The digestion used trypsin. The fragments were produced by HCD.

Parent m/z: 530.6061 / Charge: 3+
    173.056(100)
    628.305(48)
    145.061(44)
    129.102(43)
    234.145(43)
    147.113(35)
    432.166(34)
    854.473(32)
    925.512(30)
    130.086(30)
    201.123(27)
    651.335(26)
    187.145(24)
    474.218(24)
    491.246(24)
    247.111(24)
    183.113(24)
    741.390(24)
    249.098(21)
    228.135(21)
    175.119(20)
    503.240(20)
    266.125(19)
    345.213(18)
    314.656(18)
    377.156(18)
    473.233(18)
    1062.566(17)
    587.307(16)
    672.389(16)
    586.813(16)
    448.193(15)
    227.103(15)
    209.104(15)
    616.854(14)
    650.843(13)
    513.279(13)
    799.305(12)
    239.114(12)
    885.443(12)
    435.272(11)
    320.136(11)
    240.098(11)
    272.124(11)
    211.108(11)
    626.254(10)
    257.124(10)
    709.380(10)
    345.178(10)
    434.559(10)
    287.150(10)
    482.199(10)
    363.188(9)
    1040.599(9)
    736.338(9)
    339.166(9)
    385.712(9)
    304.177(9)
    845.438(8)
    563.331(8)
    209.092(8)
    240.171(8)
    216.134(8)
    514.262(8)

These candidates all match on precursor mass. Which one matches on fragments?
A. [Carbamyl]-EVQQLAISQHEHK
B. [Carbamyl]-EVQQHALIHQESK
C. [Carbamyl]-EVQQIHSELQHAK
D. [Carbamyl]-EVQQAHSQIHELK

[Carbamyl]-EVQQHALIHQESK, labeled B. Matches (b and y ions) = 5 for A, 14 for B, 5 for C and 7 for D.

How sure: confident
Peak assignments: 173.056 = b1; 628.305 = y5; 145.061 = a1; 129.102 = y1-H2O; 234.145 = y2; 147.113 = y1; 854.473 = y7; 925.512 = y8; 130.086 = y1-NH3; 651.335 = y11-NH3^2; 474.218 = y4-NH3; 491.246 = y4; 741.390 = y6; 228.135 = internal VQ; 266.125 = internal QH; 314.656 = y5^2; 473.233 = y4-H2O; 1062.566 = y9; 587.307 = y10-NH3^2; 586.813 = y10-H2O^2; 209.104 = internal HA; 650.843 = y11-H2O^2; 435.272 = internal HALI; 272.124 = b2; 257.124 = internal QQ; 709.380 = y12^2; 345.178 = y3-H2O; 482.199 = internal HQES; 363.188 = y3; 736.338 = b6; 216.134 = y2-H2O